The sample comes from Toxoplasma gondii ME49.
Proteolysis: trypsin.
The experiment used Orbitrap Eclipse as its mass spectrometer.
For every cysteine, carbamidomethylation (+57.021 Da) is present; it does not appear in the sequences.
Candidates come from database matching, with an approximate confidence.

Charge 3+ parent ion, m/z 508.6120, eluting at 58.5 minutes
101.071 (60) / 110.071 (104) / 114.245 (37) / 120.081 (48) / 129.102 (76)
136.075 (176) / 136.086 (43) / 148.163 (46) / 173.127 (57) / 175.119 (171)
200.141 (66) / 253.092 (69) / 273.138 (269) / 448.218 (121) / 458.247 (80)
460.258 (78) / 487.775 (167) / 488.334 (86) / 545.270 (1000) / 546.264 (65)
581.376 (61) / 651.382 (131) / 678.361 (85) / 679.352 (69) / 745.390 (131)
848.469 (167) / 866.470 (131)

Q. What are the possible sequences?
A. KFVLYQSLPGSER
Estimated confidence: 99%

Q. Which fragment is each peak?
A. {"Imm-Q": 101.071, "Imm-F": 120.081, "Imm-Y": 136.075, "y1+": 175.119, "y5++": 273.138, "y4+": 448.218, "y5+": 545.270, "b5+": 651.382, "y7+": 745.390, "b7-H2O+": 848.469, "b7+": 866.470}

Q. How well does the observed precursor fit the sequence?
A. Computed m/z 508.6121, giving -0.1 ppm error.

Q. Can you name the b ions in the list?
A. b5 and b7.

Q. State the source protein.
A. Myb family DNA-binding domain-containing protein (TGME49_275480, S8GDA5), residues 730 to 742.

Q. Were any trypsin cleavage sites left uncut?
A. 1 (after K1).